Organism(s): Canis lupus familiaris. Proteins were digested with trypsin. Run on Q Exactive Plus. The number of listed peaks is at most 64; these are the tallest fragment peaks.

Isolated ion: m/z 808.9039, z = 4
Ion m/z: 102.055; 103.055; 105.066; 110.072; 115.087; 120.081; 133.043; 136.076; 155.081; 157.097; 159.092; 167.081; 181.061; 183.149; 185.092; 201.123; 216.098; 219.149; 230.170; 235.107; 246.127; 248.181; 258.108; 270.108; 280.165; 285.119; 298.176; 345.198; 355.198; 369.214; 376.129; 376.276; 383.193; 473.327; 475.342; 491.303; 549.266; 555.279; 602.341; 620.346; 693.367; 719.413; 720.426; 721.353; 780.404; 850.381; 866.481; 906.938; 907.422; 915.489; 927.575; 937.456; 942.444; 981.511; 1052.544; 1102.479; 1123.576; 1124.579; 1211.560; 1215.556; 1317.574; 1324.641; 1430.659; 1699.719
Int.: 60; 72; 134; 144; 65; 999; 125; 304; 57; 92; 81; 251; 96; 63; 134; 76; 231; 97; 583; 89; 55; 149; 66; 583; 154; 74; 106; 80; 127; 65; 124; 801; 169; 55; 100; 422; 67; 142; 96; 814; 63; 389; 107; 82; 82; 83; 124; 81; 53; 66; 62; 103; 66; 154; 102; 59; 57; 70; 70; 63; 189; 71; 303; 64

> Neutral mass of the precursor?
The value is 3231.586 Da, the product of (m/z − 1.00728) and 4.

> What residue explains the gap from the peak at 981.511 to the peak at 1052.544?
The observed gap, 71.033, agrees with the residue mass of alanine (A), 71.037.

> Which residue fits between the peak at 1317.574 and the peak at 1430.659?
For a gap of 113.085, the match is leucine or isoleucine (L/I), with residue mass 113.084.

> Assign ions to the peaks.
102.055 is immonium E; 120.081 is immonium F; 133.043 is immonium C(cam); 155.081 is int. PG; 157.097 is int. PS-CO; 167.081 is int. PS-H2O; 185.092 is int. PS; 201.123 is int. SL; 216.098 is b2; 230.170 is cleaved tag; 258.108 is int. AAD; 270.108 is int. PGD; 280.165 is int. LPS-H2O; 298.176 is int. LPS; 369.214 is int. PSLA; 376.129 is b3; 376.276 is y1; 383.193 is int. LPGD; 491.303 is y2; 555.279 is int. PSLAAD; 602.341 is y3-H2O; 620.346 is y3; 719.413 is y4; 850.381 is b15++; 866.481 is y5; 981.511 is y6; 1052.544 is y7; 1123.576 is y8; 1124.579 is y8 isotope; 1317.574 is b11; 1430.659 is b12

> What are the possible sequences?
  SQC(+57.02)LAEVERDELPGDLPSLAADFVEDK(+229.16) 99%

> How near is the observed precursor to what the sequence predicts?
Computed m/z 808.9025, giving +1.8 ppm error.

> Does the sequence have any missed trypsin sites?
1: after R9.

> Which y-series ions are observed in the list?
y1, y2, y3, y4, y5, y6, y7 and y8.